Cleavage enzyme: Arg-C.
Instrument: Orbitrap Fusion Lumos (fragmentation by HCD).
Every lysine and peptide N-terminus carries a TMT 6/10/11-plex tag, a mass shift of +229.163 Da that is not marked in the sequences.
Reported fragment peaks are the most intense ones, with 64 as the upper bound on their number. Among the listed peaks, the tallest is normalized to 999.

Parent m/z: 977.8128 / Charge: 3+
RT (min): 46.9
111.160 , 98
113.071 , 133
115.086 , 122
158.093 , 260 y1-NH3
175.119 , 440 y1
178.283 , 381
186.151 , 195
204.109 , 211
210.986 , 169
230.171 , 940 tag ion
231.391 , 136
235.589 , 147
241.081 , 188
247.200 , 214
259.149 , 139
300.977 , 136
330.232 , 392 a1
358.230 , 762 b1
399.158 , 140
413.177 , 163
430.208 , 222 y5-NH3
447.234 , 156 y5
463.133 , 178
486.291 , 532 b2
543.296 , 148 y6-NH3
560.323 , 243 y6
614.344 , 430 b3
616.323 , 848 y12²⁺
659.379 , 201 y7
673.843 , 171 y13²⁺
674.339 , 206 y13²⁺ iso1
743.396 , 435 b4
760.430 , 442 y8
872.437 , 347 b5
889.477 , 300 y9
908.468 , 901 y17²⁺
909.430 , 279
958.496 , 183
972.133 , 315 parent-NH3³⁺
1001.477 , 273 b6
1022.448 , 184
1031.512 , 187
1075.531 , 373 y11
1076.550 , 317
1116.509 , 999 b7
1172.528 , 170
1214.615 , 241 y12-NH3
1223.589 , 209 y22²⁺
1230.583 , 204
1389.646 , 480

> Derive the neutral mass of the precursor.
Multiplying (m/z − 1.00728) by 3 gives a neutral mass of 2930.417 Da.

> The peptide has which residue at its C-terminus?
R, that is, arginine.

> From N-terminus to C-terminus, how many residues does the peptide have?
Number of residues: 24.

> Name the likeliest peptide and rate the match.
QQQEEEDLNLEDRGEETVLGGGTR [99%]

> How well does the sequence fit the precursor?
Error in ppm: +3.7 (calculated m/z 977.8092).

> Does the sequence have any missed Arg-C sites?
Missed after R13; count 1.